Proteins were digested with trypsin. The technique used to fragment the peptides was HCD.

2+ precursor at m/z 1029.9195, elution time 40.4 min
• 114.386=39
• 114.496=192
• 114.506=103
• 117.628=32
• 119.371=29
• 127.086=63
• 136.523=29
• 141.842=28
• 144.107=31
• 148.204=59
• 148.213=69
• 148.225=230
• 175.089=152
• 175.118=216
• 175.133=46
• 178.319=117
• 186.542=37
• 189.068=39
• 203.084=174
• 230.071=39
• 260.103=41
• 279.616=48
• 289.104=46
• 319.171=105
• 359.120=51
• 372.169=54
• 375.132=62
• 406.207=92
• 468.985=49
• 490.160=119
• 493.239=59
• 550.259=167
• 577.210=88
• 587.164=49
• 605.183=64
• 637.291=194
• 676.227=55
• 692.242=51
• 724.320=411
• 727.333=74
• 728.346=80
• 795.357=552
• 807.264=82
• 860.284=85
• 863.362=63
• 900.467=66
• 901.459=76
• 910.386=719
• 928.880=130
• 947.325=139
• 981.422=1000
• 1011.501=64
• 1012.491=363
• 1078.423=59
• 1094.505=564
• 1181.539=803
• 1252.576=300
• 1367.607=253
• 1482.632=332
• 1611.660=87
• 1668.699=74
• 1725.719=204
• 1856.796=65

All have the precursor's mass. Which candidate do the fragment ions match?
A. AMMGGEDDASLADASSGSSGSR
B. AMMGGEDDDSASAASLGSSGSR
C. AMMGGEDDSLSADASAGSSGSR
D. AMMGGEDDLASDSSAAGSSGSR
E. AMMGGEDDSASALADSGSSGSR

Answer: A

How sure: 99%
Peaks accounted for:
175.118: y1
319.171: y3
406.207: y4
493.239: y5
550.259: y6
637.291: y7
724.320: y8
795.357: y9
910.386: y10
981.422: y11
1094.505: y12
1181.539: y13
1252.576: y14
1367.607: y15
1482.632: y16
1611.660: y17
1668.699: y18
1725.719: y19
863.362: y19(2+)
928.880: y20(2+)
203.084: b2
577.210: b6
692.242: b7
807.264: b8
1078.423: b11
860.284: b9-H2O
947.325: b10-H2O
175.089: a2
189.068: MG internal
359.120: GGED internal
375.132: MGGE internal